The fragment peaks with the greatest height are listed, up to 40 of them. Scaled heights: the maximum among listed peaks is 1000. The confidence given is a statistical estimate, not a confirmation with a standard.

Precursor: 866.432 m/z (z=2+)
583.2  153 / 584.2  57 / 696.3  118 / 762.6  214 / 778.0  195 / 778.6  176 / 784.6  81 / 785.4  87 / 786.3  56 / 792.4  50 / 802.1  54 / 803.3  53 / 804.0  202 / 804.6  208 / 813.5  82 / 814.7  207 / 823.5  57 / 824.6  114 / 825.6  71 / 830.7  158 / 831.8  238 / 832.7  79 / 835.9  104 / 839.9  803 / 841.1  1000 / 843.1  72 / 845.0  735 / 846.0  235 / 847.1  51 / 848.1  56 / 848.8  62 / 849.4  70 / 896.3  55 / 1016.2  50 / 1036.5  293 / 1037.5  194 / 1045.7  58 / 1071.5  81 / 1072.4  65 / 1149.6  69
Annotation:
583.2  b4
584.2  b4 13C
696.3  b5
792.4  y7-H2O
1036.5  y9
1037.5  y9 13C
1149.6  y10
Ranking:
1. (cam)-TYNFLPEYLASTQK 35%

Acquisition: Proteolysis was carried out with trypsin. The fragments were produced by CID. Expect fragment mass errors of up to 0.5 m/z.